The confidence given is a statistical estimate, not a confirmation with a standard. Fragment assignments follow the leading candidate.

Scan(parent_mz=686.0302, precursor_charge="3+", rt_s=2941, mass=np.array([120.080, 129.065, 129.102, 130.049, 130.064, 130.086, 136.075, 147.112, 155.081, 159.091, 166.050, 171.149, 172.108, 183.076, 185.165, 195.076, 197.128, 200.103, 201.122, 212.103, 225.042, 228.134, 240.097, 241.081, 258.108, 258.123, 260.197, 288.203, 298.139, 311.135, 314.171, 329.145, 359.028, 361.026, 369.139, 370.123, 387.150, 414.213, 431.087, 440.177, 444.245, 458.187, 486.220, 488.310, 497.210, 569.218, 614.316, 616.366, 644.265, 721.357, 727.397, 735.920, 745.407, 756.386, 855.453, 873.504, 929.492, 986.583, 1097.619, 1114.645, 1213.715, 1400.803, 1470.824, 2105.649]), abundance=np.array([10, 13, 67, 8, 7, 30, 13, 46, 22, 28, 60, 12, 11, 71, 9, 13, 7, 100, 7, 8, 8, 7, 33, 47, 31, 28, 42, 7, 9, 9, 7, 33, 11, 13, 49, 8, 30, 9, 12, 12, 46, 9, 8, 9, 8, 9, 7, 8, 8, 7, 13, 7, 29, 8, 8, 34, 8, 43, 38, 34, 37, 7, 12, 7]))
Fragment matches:
147.112 y1
260.197 y2
488.310 y4
616.366 y5
745.407 y6
873.504 y7
986.583 y8
1114.645 y9
1213.715 y10
1470.824 y12
735.920 y12²⁺
200.103 b2
329.145 b3
458.187 b4
129.102 y1-H2O
130.086 y1-NH3
727.397 y6-H2O
1097.619 y9-NH3
183.076 b2-NH3
311.135 b3-H2O
440.177 b4-H2O
569.218 b5-NH3
172.108 a2
228.134 internal VQ
240.097 internal QE-H2O
258.108 internal QE
258.123 internal AW
369.139 internal QEE-H2O
387.150 internal QEE
414.213 internal WVQ
486.220 internal EQEV
159.091 immonium W
Best match: AQEEQAWVQLKEQEVLK
Posterior probability: 99%
Runners-up: none
Modified residues: none | Molecular formula: C91H146N24O30 | Monoisotopic mass: 2055.0637 Da | Explained intensity: 69% | Cleavages seen: 13 of 16 | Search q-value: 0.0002 | Taxon: Mus musculus | Neutral mass: 2055.069 Da | Residues the ladder does not order: A1-Q2, A6-W7, E14-V15

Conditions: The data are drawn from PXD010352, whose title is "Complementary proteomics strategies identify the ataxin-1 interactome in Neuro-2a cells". Sample origin: Mus musculus. The sample: strain: Neuro-2a; material: cell lysate pulldown; genotype: GFP-ataxin-1[85Q] expression; treatment: arsenite; dose: 300 uM; time: 1 h arsenite after 24 h transfection; extract: GFP-trap pulldown. enzyme=trypsin. Instrument | Q Exactive.